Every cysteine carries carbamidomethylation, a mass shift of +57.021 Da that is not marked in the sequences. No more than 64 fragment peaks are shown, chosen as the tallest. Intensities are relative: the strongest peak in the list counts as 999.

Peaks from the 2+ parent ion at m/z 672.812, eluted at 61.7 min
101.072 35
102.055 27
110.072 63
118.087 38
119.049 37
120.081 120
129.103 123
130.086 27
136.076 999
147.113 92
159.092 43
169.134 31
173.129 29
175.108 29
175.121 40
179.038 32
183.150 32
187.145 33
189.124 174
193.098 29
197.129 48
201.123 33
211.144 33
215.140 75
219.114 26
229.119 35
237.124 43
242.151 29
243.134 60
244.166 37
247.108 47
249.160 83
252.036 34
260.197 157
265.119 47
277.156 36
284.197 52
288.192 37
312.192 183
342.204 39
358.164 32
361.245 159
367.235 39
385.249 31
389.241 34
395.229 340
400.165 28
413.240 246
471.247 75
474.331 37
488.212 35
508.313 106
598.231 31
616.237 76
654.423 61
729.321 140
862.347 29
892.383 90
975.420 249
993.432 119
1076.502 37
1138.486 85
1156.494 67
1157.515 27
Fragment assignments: 189.12 -> y2 | 400.17 -> b3 | 616.24 -> b5 | 729.32 -> b6 | 892.38 -> b7 | 993.43 -> b8 | 1156.49 -> b9 | 598.23 -> b5-H2O | 975.42 -> b8-H2O | 488.21 -> b8-H2O++ | 1138.49 -> b9-H2O | 215.14 -> int(EI-CO) | 237.12 -> int(YT-CO) | 243.13 -> int(EI) | 247.11 -> int(YT-H2O) | 249.16 -> int(IY-CO) | 265.12 -> int(YT) | 277.16 -> int(IY) | 102.06 -> imm(E) | 110.07 -> imm(H) | 120.08 -> imm(F) | 136.08 -> imm(Y)
Possible sequences:
#1 FDHSEIYTYIG [confident]
PTMs: none; Formula: C63H85N13O20; Theoretical neutral mass: 1343.6034 Da; Share of listed intensity explained: 50%; Bonds covered: 6 of 10; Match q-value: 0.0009; From protein: Unconventional myosin-Ib (MYO1B, O43795); Protein positions: 39-49; Observed mass: 1343.609 Da

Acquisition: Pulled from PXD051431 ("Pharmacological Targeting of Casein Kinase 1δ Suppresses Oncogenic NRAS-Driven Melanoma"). The sample originates from Homo sapiens. Experimental condition: strain: SK-MEL-103; material: cells; treatment: bait: empty vector (FLAG-S); extract: tandem affinity purification (anti-FLAG then S-protein). For digestion, trypsin was used. Mass spectrometer: Q Exactive. Fragmentation method: HCD.